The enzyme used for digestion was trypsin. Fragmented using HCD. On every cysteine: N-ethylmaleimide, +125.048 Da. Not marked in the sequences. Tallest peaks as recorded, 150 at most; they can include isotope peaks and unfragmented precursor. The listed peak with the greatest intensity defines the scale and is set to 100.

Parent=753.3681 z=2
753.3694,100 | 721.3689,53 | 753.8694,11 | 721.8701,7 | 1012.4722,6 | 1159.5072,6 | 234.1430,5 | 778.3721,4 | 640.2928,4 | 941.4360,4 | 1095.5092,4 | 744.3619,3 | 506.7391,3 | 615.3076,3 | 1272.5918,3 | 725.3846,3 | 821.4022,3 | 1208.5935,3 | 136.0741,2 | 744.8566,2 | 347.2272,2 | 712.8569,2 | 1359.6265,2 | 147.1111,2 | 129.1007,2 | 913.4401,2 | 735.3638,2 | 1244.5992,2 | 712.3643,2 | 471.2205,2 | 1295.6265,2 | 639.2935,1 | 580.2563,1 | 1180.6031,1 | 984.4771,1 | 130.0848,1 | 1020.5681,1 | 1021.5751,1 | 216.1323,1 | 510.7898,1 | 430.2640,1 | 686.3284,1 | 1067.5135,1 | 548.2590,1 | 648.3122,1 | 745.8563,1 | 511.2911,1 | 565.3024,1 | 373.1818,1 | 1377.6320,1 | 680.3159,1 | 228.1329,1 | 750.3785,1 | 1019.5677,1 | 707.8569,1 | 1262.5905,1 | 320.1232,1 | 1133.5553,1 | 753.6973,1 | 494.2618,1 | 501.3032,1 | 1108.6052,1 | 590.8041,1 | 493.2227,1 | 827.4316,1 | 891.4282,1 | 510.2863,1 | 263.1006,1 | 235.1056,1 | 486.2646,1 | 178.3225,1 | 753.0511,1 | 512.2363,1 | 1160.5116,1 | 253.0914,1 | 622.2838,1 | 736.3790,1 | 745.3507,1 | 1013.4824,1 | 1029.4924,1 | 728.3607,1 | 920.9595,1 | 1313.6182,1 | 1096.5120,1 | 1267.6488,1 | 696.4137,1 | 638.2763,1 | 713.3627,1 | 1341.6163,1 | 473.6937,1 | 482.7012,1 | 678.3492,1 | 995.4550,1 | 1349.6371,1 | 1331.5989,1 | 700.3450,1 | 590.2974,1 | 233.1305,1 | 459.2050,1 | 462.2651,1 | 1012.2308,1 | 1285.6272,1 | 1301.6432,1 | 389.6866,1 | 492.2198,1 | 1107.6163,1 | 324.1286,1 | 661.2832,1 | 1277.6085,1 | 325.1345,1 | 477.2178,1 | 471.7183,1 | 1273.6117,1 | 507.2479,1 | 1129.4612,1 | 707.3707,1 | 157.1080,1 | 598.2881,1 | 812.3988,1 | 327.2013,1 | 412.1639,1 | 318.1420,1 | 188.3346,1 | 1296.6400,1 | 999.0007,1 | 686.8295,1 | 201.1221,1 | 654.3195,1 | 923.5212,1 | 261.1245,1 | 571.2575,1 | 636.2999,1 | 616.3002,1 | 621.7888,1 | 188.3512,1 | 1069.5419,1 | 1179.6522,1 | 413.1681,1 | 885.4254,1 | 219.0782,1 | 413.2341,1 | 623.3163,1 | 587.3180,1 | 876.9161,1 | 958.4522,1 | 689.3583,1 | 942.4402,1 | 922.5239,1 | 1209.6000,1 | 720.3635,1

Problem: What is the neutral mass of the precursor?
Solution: Result 1504.722 Da; calc: (m/z − 1.00728) × 2.

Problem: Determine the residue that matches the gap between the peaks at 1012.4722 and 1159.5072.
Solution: The gap is 147.0350, which matches methionine (M) with oxidation, residue mass 147.0354.

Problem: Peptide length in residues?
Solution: Peptide length = 12 residues.

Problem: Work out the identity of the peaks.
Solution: y1 +K 147.1111, y2 +S 234.1430, y3 +L 347.2272, y4 +M[Oxidation] 494.2618, y5 +A 565.3024, y6 +Y 728.3607, y7 +Y 891.4282, y9 +LE 1133.5553, y10 +E 1262.5905, y11 +S 1349.6371, b3 +RSE 373.1818, b4 +L 486.2646, b5 +E 615.3076, b6 +Y 778.3721, b6^2+ 389.6866, b7 +Y 941.4360, b7^2+ 471.2205, b8 +A 1012.4722, b8^2+ 506.7391, b9 +M[Oxidation] 1159.5072, b9^2+ 580.2563, b10 +L 1272.5918, b11 +S 1359.6265, b11^2+ 680.3159, y1-18 129.1007, y1-17 130.0848, y2-18 216.1323, y4-64 430.2640, y5-64 501.3032, y7-64 827.4316, y10-18 1244.5992, y11-64 1285.6272, y11-18 1331.5989, b5-17 598.2881, b8-17 995.4550, b9-64 1095.5092, b9-18^2+ 571.2575, b10-64 1208.5935, b11-64 1295.6265, b11-18 1341.6163, a6 750.3785, a7 913.4401, a8 984.4771, precursor-64^2+ 721.3689, precursor-18^2+ 744.3619, precursor^2+ 753.3694, internal SELE 459.2050, imm. Y 136.0741, b7^2+ isotope 471.7183, precursor-64^2+ isotope 721.8701, precursor^2+ isotope 753.8694, b7 isotope 942.4402, b8 isotope 1013.4824, b9-64 isotope 1096.5120, b9 isotope 1160.5116, b10-64 isotope 1209.6000, b11-64 isotope 1296.6400

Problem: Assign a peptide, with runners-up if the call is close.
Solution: RSELEYYAM[Oxidation]LSK (99%)

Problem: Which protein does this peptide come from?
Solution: 60S ribosomal protein L30 (AAT19DRAFT_8647, A0A2T0AHU8, Rhodotorula toruloides), residues 250 to 261; number of other genes with the same peptide: 3.

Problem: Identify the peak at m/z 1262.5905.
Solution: Assignment for m/z 1262.5905: y10, i.e. the last 10 residues (ELEYYAMLSK), charge 1+.

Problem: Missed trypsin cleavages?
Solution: The enzyme failed to cut after R1, giving a count of 1.

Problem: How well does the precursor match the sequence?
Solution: The m/z calculates to 753.3689, so the error is -1.0 ppm.